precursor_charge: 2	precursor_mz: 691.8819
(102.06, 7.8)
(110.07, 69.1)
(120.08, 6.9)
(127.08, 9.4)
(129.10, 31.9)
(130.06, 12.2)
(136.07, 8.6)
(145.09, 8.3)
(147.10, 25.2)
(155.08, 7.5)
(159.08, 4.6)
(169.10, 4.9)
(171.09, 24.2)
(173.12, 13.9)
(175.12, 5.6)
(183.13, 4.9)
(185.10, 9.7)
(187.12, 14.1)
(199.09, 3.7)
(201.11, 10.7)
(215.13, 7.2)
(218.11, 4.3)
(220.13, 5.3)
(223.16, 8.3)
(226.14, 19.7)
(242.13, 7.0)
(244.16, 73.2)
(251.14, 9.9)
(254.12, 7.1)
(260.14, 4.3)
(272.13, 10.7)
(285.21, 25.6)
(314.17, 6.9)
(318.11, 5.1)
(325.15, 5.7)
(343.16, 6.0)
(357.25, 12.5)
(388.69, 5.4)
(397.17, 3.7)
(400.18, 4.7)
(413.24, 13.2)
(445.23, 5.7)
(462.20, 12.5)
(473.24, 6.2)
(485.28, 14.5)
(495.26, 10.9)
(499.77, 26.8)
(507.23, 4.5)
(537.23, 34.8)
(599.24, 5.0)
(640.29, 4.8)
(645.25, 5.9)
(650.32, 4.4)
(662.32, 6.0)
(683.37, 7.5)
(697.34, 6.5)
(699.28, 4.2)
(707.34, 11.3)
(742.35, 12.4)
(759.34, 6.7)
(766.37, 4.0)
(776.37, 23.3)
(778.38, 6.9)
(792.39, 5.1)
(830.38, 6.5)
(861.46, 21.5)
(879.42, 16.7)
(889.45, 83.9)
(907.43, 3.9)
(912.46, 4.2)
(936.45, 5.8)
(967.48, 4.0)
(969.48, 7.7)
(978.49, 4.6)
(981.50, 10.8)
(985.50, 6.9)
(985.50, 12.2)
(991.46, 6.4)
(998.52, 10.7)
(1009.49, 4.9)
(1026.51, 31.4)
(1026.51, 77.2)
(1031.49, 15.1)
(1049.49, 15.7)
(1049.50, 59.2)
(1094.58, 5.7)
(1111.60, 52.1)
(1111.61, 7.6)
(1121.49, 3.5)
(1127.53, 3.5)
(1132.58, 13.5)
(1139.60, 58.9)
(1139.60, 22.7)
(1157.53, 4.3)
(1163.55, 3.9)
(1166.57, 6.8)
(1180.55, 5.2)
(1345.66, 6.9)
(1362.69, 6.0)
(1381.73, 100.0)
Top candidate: RYPSSANLHLPK (fairly high, 90%)
Modifications: none
Precursor error: +1.9 ppm
Explained intensity: 29%
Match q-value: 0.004
Residues the ladder does not order: R1-A6, P11-K12
Assigned peaks: imm(H) at 110.07, imm(Y) at 136.07, internal PSS at 272.13, internal PSSA at 343.16, y3 at 357.25, b7 2+ at 388.69, b8 2+ at 445.23, b6 at 662.32, p-NH3 2+ at 683.37, b7-NH3 at 759.34, b7 at 776.37, a8 at 861.46, b8 at 889.45, a9 at 998.52, b9-NH3 at 1009.49, b9 at 1026.51, a10 at 1111.60, b10 at 1139.60

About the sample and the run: Protease: trypsin.